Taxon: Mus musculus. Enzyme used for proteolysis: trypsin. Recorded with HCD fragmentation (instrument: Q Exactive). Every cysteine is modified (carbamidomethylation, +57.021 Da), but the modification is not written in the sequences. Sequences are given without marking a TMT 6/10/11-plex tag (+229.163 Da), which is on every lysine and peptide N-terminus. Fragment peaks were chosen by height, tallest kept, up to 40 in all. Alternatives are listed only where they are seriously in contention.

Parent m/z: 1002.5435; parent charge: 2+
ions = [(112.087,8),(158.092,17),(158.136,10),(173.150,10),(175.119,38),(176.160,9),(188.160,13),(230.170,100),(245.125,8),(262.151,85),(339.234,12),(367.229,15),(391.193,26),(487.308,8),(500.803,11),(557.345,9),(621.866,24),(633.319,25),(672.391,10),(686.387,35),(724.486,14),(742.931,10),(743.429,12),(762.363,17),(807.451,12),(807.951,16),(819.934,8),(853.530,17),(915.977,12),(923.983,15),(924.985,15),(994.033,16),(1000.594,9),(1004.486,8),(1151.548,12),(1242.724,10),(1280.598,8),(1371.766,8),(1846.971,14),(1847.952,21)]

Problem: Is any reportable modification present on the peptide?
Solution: No, none to report.

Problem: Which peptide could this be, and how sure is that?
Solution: HKEFLEELEESR (0.99)

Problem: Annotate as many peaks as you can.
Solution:
175.119: y1
262.151: y2
391.193: y3
633.319: y5
762.363: y6
1004.486: y8
1151.548: y9
1280.598: y10
367.229: b1
724.486: b2
853.530: b3
1000.594: b4
1242.724: b6
621.866: b6(2+)
1371.766: b7
686.387: b7(2+)
742.931: b8(2+)
807.451: b9(2+)
158.092: y1-17
245.125: y2-17
339.234: a1
994.033: p-17(2+)
487.308: KE internal
112.087: R-17 immonium
230.170: cleaved tag
743.429: b8(2+) M+1
807.951: b9(2+) M+1

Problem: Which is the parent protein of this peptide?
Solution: Spectrin beta chain, erythrocytic (Sptb, P15508), residues 777 to 788.

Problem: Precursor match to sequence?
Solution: The expected m/z is 1002.5438, making the error -0.3 ppm.